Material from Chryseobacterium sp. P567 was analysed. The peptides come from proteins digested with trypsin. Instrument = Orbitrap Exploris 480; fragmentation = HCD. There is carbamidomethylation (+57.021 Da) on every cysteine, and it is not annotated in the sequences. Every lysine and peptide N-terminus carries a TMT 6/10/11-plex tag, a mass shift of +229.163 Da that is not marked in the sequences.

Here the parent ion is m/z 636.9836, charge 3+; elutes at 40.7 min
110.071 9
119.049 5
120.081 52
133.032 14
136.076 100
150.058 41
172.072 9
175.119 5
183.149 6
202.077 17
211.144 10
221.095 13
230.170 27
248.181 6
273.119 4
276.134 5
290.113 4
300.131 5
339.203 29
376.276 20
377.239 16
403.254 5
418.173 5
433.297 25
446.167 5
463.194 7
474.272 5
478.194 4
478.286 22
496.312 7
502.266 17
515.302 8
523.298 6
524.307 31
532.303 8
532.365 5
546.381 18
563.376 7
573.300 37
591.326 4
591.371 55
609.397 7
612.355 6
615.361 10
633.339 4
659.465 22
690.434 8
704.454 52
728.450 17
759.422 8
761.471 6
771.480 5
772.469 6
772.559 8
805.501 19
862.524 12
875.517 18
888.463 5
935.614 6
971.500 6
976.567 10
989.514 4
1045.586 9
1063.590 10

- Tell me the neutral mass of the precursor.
  The neutral mass is 1907.929 Da, from (m/z − 1.00728) × 3.

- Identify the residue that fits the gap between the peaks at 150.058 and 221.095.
  Delta = 71.037; match: alanine (A) (residue mass 71.037).

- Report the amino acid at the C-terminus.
  M, that is, methionine.

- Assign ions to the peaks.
  136.08: imm Y | 591.37: b3 | 120.08: imm F | 704.45: b4 | 150.06: y1 | 230.17: whole tag | 478.29: b2 | 805.50: b5 | 377.24: b1 | 221.10: y2 | 862.52: b6 | 1063.59: b8 | 976.57: b7 | 1045.59: b8-H2O | 172.07: GN internal | 563.38: a3 | 300.13: GAGN internal | 273.12: TGN internal

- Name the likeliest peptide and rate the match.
  FTIITGNSYGAGNYAM [99%]